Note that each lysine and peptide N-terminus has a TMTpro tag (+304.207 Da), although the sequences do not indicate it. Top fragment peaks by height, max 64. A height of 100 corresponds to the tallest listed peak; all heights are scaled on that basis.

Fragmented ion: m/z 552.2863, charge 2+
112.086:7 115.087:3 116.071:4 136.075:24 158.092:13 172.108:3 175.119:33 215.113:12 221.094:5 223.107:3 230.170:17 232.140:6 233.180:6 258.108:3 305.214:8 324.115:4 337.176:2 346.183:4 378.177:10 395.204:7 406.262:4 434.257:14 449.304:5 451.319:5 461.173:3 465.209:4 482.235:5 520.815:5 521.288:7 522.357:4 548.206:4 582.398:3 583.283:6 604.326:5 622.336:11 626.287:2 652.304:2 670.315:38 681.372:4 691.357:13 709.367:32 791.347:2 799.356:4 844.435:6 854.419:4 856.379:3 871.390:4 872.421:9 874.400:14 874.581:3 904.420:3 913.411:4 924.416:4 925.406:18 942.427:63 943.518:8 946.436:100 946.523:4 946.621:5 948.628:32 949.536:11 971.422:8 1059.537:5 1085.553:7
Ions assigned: 112.086 imm. R-NH3, 136.075 imm. Y, 158.092 y1-NH3, 175.119 y1, 215.113 y2-NH3, 232.140 y2, 305.214 intact tag, 378.177 y3-NH3, 395.204 y3, 406.262 a1, 434.257 b1, 465.209 y4-NH3, 482.235 y4, 521.288 b2, 583.283 y5, 604.326 b3-H2O, 622.336 b3, 652.304 y6-H2O, 670.315 y6, 681.372 a4, 691.357 b4-H2O, 709.367 b4, 854.419 b5-H2O
Rank 1: ESTSYGR
Conf.: almost certain, 99%
Could also be: nothing close
Modified residues: only the fixed ones
Error: +0.1 ppm
Backbone bonds with an ion: 6 of 6
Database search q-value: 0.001
Measured neutral mass: 1102.558 Da

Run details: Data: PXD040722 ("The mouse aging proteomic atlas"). The sample under study is from Mus musculus. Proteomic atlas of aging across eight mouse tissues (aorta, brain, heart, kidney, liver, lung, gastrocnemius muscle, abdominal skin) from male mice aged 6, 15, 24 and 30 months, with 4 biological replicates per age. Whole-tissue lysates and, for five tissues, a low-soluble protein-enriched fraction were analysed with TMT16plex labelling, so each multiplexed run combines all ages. Sample details: strain: C57BL/6J; genotype: wild type; mixed in run: ages 6, 15, 24 and 30 months. Enzyme: trypsin. Recorded on Orbitrap Fusion Lumos.